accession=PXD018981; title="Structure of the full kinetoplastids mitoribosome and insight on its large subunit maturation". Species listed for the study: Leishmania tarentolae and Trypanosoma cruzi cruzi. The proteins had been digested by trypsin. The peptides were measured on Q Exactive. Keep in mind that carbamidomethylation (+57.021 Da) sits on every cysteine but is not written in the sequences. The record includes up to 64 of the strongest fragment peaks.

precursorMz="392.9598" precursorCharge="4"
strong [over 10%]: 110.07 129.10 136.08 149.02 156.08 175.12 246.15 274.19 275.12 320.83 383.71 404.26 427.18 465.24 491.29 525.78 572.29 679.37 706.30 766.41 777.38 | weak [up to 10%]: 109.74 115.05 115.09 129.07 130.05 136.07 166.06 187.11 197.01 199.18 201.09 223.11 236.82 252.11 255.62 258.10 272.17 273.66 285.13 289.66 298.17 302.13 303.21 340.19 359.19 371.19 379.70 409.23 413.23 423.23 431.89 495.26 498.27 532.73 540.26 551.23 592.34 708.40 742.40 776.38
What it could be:
1) KFHNLYSSTSTKR (0.99)
PTMs: none; Precursor mass error: -0.4 ppm; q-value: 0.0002; Observed mass: 1567.810 Da; Order not shown by the fragments: K1-F2, N4-L5
Interpreted peaks: 110.07: immonium H, 136.08: immonium Y, 175.12: y1, 491.29: y4, 383.71: y7^2, 766.41: y7, 404.26: y3, 246.15: y4^2, 679.37: y6, 465.24: y8^2, 592.34: y5, 303.21: y2, 340.19: y6^2, 255.62: b4-NH3^2, 413.23: b3, 431.89: y11^3, 252.11: internal-HN, 285.13: internal-FH